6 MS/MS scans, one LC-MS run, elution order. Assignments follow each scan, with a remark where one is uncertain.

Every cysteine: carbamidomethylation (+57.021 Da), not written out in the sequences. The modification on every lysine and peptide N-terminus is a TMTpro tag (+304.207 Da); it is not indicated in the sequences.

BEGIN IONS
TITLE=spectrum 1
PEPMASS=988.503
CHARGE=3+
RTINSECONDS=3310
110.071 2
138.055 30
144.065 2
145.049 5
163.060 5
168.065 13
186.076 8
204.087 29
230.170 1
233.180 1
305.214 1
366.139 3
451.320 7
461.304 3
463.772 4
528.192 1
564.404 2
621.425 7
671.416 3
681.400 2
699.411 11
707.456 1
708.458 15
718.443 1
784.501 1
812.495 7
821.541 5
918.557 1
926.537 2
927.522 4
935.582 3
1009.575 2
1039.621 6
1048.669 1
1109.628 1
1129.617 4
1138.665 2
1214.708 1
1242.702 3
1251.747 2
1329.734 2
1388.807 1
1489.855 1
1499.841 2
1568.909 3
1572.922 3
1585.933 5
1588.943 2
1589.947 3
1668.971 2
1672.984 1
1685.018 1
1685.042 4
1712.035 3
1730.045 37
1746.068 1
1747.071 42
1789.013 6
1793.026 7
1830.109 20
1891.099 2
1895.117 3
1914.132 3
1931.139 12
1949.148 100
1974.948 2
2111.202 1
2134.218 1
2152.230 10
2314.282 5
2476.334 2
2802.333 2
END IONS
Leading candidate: no reliable match

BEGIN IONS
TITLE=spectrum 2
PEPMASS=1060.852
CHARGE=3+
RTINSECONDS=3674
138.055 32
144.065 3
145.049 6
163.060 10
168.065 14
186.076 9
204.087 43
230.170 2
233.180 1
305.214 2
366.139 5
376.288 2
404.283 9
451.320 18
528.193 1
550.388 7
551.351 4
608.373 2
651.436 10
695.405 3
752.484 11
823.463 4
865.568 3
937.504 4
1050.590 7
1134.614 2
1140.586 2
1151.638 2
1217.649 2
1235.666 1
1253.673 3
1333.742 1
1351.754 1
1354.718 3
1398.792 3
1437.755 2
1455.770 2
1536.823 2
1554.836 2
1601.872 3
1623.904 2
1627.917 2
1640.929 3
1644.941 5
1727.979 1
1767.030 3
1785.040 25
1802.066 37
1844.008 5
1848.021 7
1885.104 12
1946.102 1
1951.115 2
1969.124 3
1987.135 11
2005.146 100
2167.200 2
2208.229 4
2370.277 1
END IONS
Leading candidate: VFGSQN[Glycan:HexNAc2Hex6]LTTVK (90%)
Formula: C121[13C]14H224N18[15N]4O63
Peaks accounted for: 2005.146: Y1+, 204.087: ox HexNAc, 1802.066: Y0+, 138.055: ox HexNAc fragment, 451.320: y1+, 168.065: ox HexNAc-2H2O, 752.484: y4+, 651.436: y3+, 186.076: ox HexNAc-H2O, 404.283: b1+, 1050.590: b7+, 550.388: y2+, 366.139: ox HexHexNAc, 937.504: b6+, 2208.229: Y2+, 823.463: b5+, 551.351: b2+, 144.065: ox HexNAc fragment, 695.405: b4+, 865.568: y5+, 1398.792: y10+, 608.373: b3+, 1151.638: b8+, 305.214: intact tag, 376.288: a1+, 1134.614: b8-NH3+, 1333.742: b10-H2O+, 2370.277: Y3+, 1235.666: b9-NH3+, 528.193: ox Hex2HexNAc, 1351.754: b10+

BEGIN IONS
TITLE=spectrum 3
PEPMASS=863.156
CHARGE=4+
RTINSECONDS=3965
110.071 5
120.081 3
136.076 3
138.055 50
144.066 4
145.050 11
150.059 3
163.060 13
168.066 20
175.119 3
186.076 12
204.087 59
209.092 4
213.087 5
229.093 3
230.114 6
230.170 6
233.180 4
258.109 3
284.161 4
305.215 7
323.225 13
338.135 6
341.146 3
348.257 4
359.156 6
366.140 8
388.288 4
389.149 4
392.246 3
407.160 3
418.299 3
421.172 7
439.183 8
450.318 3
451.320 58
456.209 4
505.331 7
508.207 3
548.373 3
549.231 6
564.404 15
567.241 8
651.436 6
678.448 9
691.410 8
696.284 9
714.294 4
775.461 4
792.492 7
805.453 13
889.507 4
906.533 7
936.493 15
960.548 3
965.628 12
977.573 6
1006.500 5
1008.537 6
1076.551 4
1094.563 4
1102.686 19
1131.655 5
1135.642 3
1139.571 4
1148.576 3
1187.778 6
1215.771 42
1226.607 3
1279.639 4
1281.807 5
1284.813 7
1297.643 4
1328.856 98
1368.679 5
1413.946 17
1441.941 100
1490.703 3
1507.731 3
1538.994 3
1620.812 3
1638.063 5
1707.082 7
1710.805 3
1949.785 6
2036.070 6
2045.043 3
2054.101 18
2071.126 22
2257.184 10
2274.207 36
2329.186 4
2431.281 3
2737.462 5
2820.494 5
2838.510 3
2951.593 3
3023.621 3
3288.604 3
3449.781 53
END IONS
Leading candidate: SLWN[Glycan:HexNAc2Hex6]MSAANNNIK (90%)
Formula: C130[13C]14H235N23[15N]4O66S
Peaks accounted for: 204.087: ox HexNAc, 451.320: y1+, 138.055: ox HexNAc fragment, 2274.207: Y1+, 2071.126: Y0+, 168.066: ox HexNAc-2H2O, 564.404: y2+, 936.493: b5+, 805.453: b4+, 186.076: ox HexNAc-H2O, 678.448: y3+, 366.140: ox HexHexNAc, 691.410: b3+, 505.331: b2+, 906.533: y5+, 792.492: y4+, 305.215: intact tag, 230.114: internal-SAA, 977.573: y6+, 1006.500: b6-NH3+, 144.066: ox HexNAc fragment, 1094.563: b7+, 889.507: y5-NH3+, 1076.551: b7-H2O+, 775.461: y4-NH3+, 1279.639: b9+, 1507.731: b11+, 960.548: y6-NH3+, 1135.642: y8+, 1148.576: b8-NH3+, 1620.812: b12+, 392.246: b1+, 1490.703: b11-NH3+

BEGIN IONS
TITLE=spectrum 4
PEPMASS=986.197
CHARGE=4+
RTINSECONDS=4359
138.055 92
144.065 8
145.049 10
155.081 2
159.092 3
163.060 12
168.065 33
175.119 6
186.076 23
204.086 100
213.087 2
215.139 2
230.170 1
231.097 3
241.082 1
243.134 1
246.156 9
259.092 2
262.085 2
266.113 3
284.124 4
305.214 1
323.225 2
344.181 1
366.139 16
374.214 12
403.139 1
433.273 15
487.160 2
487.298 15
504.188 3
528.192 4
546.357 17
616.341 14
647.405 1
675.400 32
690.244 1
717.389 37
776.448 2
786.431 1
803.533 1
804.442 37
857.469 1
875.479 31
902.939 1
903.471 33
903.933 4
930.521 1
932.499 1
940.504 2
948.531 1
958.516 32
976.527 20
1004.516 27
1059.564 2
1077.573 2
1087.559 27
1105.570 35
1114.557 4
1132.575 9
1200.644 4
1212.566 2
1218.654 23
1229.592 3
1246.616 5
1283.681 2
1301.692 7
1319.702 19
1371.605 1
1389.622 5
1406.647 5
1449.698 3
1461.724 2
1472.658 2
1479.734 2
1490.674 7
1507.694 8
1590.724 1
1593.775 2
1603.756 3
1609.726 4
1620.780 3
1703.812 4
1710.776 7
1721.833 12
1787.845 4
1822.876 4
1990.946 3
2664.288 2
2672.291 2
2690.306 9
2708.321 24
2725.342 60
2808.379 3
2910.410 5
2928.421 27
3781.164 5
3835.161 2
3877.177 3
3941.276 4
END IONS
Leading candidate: QLEEATEITCN[Glycan:HexNAc2Hex5]QTWTELQAR (90%)
Formula: C155[13C]7H262N32[15N]2O76S
Peaks accounted for: 204.086: ox HexNAc, 138.055: ox HexNAc fragment, 2725.342: Y0+, 804.442: b4+, 717.389: y6+, 1105.570: b7+, 168.065: ox HexNAc-2H2O, 903.471: y7+, 675.400: b3+, 958.516: b6-H2O+, 875.479: b5+, 2928.421: Y1+, 1004.516: y8+, 1087.559: b7-H2O+, 186.076: ox HexNAc-H2O, 1218.654: b8+, 976.527: b6+, 1319.702: b9+, 546.357: b2+, 366.139: ox HexHexNAc, 433.273: b1+, 487.298: y4+, 616.341: y5+, 374.214: y3+, 1721.833: b12+, 246.156: y2+, 1132.575: y9+, 144.065: ox HexNAc fragment, 1507.694: y12+, 1490.674: y12-NH3+, 1301.692: b9-H2O+, 175.119: y1+, 1389.622: y11-NH3+, 1406.647: y11+, 1246.616: y10+, 1703.812: b12-H2O+, 528.192: ox Hex2HexNAc, 1822.876: b13+, 1114.557: y9-H2O+, 1200.644: b8-H2O+, 231.097: internal-TE, 159.092: imm W, 1229.592: y10-NH3+, 1990.946: b14-H2O+, 1603.756: y13-NH3+, 1620.780: y13+, 504.188: internal-TCNQ, 213.087: internal-TE-H2O, 1593.775: b11+, 262.085: internal-TC, 215.139: internal-IT, 776.448: a4+, 1461.724: b10-H2O+, 259.092: internal-EE, 1479.734: b10+, 1077.573: a7+, 786.431: b4-H2O+, 305.214: intact tag, 344.181: internal-TEI, 857.469: b5-H2O+, 241.082: internal-EE-H2O, 243.134: internal-LE, 647.405: a3+, 948.531: a6+, 403.139: internal-CNQ

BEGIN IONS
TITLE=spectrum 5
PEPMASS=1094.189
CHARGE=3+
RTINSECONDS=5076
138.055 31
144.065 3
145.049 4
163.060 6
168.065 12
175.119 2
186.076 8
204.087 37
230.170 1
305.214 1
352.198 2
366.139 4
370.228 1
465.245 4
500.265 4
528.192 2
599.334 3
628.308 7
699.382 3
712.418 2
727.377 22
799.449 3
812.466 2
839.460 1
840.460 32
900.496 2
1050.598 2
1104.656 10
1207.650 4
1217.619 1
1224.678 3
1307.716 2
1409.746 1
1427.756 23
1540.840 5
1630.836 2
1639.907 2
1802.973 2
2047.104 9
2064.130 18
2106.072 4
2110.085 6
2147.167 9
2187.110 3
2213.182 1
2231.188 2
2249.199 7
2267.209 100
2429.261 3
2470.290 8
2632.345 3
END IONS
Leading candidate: CYVIPLN[Glycan:HexNAc2Hex5]TSIVMPPR (90%)
Formula: C133[13C]7H231N23[15N]2O59S2
Peaks accounted for: 2267.209: Y1+, 204.087: ox HexNAc, 840.460: b4+, 138.055: ox HexNAc fragment, 727.377: b3+, 2064.130: Y0+, 168.065: ox HexNAc-2H2O, 186.076: ox HexNAc-H2O, 2470.290: Y2+, 628.308: b2+, 465.245: b1+, 500.265: y4+, 366.139: ox HexHexNAc, 1207.650: y11-NH3+, 1224.678: y11+, 599.334: y5+, 699.382: a3+, 144.065: ox HexNAc fragment, 799.449: y7+, 2632.345: Y3+, 900.496: y8+, 812.466: a4+, 1050.598: b6+, 712.418: y6+, 352.198: y3-NH3+, 175.119: y1+, 528.192: ox Hex2HexNAc, 305.214: intact tag

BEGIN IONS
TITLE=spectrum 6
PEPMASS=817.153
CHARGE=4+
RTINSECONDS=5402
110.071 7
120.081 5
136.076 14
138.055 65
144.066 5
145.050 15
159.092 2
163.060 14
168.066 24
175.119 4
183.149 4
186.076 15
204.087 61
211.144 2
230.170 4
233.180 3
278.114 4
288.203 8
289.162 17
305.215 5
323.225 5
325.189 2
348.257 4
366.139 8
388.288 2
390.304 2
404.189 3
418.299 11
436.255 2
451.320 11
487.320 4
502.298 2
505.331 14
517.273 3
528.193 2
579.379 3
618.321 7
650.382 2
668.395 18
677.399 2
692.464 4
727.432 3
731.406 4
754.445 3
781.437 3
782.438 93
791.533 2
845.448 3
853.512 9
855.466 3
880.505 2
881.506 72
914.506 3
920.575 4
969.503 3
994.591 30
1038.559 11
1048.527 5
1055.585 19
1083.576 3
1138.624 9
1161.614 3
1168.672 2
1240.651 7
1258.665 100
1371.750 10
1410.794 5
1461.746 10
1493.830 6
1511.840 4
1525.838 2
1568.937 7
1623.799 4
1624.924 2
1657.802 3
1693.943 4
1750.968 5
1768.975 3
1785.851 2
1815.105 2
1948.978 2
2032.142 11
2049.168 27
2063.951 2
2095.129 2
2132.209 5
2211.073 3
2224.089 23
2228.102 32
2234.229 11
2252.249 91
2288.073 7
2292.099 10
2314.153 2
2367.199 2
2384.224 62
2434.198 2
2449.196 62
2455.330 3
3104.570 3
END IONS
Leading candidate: LSYNVIPLN[Glycan:HexNAc2Hex5]LTLDNR (90%)
Formula: C132[13C]7H230N24[15N]2O62
Peaks accounted for: 782.438: b4+, 2252.249: Y1+, 881.506: b5+, 138.055: ox HexNAc fragment, 204.087: ox HexNAc, 994.591: b6+, 2049.168: Y0+, 168.066: ox HexNAc-2H2O, 1055.585: y9+, 668.395: b3+, 289.162: y2+, 186.076: ox HexNAc-H2O, 505.331: b2+, 136.076: imm Y, 418.299: b1+, 1038.559: y9-NH3+, 853.512: a5+, 366.139: ox HexHexNAc, 618.321: y5+, 144.066: ox HexNAc fragment, 305.215: intact tag, 278.114: internal-YN, 175.119: y1+, 731.406: y6+, 183.149: internal-IP-CO, 487.320: b2-H2O+, 2455.330: Y2+, 517.273: y4+, 754.445: a4+, 845.448: y7+, 404.189: y3+, 528.193: ox Hex2HexNAc, 325.189: internal-PLN, 390.304: a1+, 650.382: b3-H2O+, 211.144: internal-IP, 1168.672: y10+

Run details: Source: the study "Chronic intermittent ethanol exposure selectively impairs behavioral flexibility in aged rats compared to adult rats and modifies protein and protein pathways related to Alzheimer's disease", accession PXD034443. Sample: Rattus norvegicus. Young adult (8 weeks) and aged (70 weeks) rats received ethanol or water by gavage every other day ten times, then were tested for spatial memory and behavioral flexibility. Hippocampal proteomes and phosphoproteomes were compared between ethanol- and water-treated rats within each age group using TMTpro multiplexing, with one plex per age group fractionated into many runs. Conditions of this sample: material: hippocampus; time: aged (70 weeks old at start); tmt mix: ethanol gavage and water gavage rats; fraction: 12. Digestion protease: trypsin. Instrument of acquisition: Q Exactive HF.